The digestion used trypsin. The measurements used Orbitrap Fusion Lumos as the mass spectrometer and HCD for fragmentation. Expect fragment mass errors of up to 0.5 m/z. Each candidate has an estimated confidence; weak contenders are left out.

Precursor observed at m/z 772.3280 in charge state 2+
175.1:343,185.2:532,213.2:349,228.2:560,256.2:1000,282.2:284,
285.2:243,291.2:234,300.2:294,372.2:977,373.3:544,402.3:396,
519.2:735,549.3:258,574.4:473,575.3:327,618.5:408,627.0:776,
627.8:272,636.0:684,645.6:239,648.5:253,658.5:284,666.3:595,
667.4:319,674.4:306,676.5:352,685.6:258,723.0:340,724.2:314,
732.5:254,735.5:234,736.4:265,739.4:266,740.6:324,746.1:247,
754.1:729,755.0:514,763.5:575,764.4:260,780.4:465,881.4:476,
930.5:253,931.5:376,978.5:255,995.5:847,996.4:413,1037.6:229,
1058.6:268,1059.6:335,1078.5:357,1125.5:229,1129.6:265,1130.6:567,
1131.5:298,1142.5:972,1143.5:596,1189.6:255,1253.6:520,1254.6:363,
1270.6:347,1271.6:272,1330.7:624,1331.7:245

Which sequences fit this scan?
SSVQM[Oxidation]NTNFFHES 99%

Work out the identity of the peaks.
m/z 175.1: b2
m/z 256.2: b3-H2O
m/z 372.2: y3
m/z 402.3: b4
m/z 519.2: y4
m/z 549.3: b5
m/z 636.0: y10(2+)
m/z 666.3: y5
m/z 667.4: y5 M+1
m/z 685.6: y11(2+)
m/z 736.4: a7
m/z 763.5: prec-H2O(2+)
m/z 780.4: y6
m/z 881.4: y7
m/z 978.5: y8-NH3
m/z 995.5: y8
m/z 996.4: y8 M+1
m/z 1125.5: y9-NH3
m/z 1142.5: y9
m/z 1143.5: y9 M+1
m/z 1270.6: y10
m/z 1271.6: y10 M+1